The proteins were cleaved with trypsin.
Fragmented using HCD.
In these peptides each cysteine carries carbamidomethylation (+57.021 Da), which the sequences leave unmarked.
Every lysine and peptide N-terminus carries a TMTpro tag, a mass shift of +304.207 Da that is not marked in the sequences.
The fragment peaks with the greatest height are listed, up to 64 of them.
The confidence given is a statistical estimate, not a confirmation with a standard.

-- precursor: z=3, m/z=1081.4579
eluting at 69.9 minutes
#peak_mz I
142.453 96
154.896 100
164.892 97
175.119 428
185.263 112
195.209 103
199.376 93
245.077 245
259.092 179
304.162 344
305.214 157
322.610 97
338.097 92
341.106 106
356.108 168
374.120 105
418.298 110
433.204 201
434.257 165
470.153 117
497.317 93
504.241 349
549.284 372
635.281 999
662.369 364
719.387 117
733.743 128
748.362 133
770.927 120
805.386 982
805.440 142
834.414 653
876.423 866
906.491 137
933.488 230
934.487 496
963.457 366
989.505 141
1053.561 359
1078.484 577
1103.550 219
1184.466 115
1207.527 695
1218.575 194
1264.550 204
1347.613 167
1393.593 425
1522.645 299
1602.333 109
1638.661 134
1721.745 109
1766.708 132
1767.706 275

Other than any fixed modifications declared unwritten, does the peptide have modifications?
No reportable modification.

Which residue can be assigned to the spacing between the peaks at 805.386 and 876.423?
Measured gap 71.037 versus residue mass 71.037: a match to alanine (A).

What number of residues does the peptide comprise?
Its length is 26 residues.

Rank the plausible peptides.
EDIGDEDEGEEDEEEDNLAGIMAEER 0.99

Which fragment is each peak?
  175.12 y1
  304.16 y2
  433.20 y3
  504.24 y4
  635.28 y5
  748.36 y6
  805.39 y7
  876.42 y8
  989.51 y9
  1103.55 y10
  1218.58 y11
  1347.61 y12
  434.26 b1
  549.28 b2
  662.37 b3
  719.39 b4
  834.41 b5
  963.46 b6
  1078.48 b7
  1207.53 b8
  1264.55 b9
  1393.59 b10
  1522.65 b11
  1766.71 b13
  245.08 int(DE)
  259.09 int(EE)
  356.11 int(EDE-H2O)
  374.12 int(EDE)
  305.21 tag ion
  1767.71 b13 M+1